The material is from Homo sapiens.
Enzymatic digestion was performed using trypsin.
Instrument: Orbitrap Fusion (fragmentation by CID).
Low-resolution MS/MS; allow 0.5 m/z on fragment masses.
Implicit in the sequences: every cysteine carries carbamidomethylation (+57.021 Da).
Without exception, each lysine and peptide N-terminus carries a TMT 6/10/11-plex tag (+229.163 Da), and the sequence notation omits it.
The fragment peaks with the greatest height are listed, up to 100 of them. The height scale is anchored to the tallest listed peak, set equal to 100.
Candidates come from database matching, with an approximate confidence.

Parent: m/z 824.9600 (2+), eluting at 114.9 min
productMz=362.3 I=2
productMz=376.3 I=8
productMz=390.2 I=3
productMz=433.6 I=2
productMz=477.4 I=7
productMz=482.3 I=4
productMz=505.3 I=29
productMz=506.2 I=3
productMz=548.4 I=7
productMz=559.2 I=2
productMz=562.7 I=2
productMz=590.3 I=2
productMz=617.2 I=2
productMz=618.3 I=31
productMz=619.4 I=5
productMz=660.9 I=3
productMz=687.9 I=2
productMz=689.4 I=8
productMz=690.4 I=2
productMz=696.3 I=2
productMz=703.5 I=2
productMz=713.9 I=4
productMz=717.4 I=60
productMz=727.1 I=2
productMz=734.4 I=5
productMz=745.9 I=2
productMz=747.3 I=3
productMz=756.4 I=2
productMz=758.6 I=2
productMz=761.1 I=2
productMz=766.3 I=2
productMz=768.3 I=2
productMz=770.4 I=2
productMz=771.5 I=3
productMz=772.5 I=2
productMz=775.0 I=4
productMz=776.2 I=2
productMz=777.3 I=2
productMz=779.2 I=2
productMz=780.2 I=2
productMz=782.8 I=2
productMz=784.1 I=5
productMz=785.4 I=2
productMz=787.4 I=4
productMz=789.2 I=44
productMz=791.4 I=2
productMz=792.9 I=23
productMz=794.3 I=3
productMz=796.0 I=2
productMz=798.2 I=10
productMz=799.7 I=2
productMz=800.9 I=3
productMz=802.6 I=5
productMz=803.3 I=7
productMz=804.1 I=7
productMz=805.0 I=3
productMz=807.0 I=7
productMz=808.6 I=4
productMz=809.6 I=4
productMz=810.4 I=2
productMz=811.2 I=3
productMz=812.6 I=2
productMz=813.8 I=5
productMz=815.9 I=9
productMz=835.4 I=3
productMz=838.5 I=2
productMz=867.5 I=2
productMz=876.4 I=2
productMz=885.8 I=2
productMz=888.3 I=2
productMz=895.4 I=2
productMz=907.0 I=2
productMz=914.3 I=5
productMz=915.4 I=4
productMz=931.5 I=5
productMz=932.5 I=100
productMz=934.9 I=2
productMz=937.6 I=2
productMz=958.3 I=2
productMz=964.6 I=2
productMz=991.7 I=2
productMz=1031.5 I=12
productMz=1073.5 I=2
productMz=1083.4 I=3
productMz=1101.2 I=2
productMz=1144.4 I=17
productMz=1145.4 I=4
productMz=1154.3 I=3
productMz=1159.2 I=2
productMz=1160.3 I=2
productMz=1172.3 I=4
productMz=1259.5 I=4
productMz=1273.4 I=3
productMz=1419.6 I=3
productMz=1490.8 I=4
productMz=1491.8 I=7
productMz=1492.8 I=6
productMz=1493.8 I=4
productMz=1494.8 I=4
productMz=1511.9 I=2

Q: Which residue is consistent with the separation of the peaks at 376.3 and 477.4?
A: The gap equals 101.1 and corresponds to threonine (T), which has a residue mass of 101.0.

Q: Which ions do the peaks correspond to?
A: [(376.3, "y1"), (390.2, "b1"), (477.4, "y2"), (505.3, "b2"), (506.2, "b2 isotope"), (548.4, "y3"), (590.3, "a3"), (618.3, "b3"), (619.4, "b3 isotope"), (689.4, "a4"), (717.4, "b4"), (734.4, "y4"), (815.9, "precursor-H2O 2+"), (932.5, "y6"), (1031.5, "y7")]

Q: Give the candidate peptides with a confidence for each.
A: CDLVPTWATK - 0.99

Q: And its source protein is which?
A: Nucleolar GTP-binding protein 2 (GNL2, Q13823), residues 257 to 266.

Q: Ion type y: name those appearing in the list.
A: y1, y2, y3, y4, y6 and y7.

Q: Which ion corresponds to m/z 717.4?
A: Identity of m/z 717.4: b4 - the first 4 residues (CDLV), charge 1+.